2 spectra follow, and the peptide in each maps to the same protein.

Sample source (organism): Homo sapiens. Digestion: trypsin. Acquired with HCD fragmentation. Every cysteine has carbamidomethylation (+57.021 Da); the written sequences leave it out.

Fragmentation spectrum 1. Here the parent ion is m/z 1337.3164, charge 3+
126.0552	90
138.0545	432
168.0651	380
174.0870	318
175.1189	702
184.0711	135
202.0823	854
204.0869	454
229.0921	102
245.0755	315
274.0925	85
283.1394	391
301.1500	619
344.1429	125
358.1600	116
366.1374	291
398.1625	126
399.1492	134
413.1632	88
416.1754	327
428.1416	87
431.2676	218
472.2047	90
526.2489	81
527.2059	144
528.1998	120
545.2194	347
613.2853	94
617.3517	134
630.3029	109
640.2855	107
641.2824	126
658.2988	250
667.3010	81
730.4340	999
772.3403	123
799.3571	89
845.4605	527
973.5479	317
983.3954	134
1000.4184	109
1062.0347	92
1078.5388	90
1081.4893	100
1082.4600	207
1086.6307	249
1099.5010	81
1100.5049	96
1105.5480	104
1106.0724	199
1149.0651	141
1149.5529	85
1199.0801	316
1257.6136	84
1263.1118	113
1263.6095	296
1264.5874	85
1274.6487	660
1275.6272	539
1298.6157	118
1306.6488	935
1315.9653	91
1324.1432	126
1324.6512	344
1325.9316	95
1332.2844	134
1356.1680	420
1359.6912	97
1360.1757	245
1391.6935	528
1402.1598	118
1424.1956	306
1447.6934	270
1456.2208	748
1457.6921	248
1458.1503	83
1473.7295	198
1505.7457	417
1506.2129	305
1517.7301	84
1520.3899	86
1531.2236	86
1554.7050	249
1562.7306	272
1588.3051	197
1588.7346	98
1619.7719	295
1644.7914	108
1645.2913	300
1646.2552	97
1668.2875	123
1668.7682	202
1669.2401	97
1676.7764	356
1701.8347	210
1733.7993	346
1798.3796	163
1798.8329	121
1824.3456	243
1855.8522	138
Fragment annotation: 174.09 a2 | 175.12 y1 | 184.07 b2-H2O | 202.08 b2 | 229.09 internal NN | 245.08 internal DE | 283.14 b3-H2O | 301.15 b3 | 344.14 internal VDE | 358.16 internal DEL | 398.16 b4-H2O | 399.15 b4-NH3 | 416.18 b4 | 431.27 y3 | 472.20 internal DELN | 527.21 b5-H2O | 528.20 b5-NH3 | 545.22 b5 | 617.35 y4 | 630.30 a6 | 640.29 b6-H2O | 641.28 b6-NH3 | 658.30 b6 | 730.43 y5 | 772.34 b7 | 845.46 y6 | 973.55 y7 | 983.40 b9-NH3 | 1000.42 b9 | 1081.49 b10-H2O | 1082.46 b10-NH3 | 1086.63 y8 | 1099.50 b10 | 1100.50 b10 M+1 | 1199.08 y19^2 | 1263.11 y20^2 | 1263.61 y20^2 M+1 | 1306.65 y21^2 | 1315.97 precursor-CH4SO^3 | 1356.17 y22^2 | 1359.69 y23-CH4SO^2 | 1391.69 y23^2 | 1447.69 y24-NH3^2 | 1456.22 y24^2 | 1505.75 y25^2 | 1619.77 y27^2 | 1668.29 y28-NH3^2
Call: NSVDELNNNVEAVSQTSSSSFQYM[+15.9949]YLLKDLWQKR [99%]

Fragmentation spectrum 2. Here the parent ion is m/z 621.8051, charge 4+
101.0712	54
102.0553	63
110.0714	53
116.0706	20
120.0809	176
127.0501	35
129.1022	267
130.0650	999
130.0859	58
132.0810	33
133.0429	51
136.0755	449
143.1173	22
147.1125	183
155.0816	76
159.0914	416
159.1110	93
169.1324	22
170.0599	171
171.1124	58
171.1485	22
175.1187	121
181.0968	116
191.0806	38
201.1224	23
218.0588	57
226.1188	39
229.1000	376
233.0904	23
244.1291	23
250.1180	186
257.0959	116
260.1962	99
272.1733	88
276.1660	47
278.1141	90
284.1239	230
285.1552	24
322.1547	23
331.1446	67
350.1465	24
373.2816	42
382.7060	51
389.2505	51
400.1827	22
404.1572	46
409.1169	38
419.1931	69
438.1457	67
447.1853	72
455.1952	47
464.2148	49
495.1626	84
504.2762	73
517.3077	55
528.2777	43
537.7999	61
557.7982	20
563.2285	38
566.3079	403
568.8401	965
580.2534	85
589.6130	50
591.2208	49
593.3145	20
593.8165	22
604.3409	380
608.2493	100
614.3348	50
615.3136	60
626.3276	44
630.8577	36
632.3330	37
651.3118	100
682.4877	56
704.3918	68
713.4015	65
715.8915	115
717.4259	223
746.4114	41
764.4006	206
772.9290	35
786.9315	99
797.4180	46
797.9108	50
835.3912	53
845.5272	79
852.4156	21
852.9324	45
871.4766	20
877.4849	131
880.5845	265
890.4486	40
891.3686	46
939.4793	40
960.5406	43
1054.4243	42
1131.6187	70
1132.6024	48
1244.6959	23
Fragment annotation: 101.07 imm(Q) | 102.06 imm(E) | 133.04 imm(C(cam)) | 136.08 imm(Y) | 159.09 imm(W) | 175.12 y1 | 250.12 a2 | 276.17 y2 | 278.11 b2 | 284.12 internal PGE | 285.16 internal LGN | 331.14 internal CGL | 389.25 y3 | 400.18 internal LGND | 438.15 b3 | 447.19 internal PGEY | 495.16 b4 | 517.31 y4 | 537.80 y9^2 | 557.80 y10-NH3^2 | 566.31 y10^2 | 580.25 a5 | 591.22 b5-NH3 | 604.34 y5 | 608.25 b5 | 614.33 y11-NH3^2 | 626.33 y16^3 | 715.89 y12^2 | 717.43 y6 | 797.42 y13^2 | 845.53 y7 | 852.93 y14-H2O^2 | 890.45 y15^2 | 891.37 b8 | 960.54 y8 | 1054.42 b9 | 1131.62 y10 | 1244.70 y11
Call: NYCGLPGEYWLGNDKISQLTR [99%]

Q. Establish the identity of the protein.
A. Fibrinogen beta chain (FGB, P02675).

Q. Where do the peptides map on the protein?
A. NSVDELNNNVEAVSQTSSSSFQYMYLLKDLWQKR (125-158), NYCGLPGEYWLGNDKISQLTR (314-334).

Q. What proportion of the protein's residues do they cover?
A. 55 of 491 residues, which is 11%.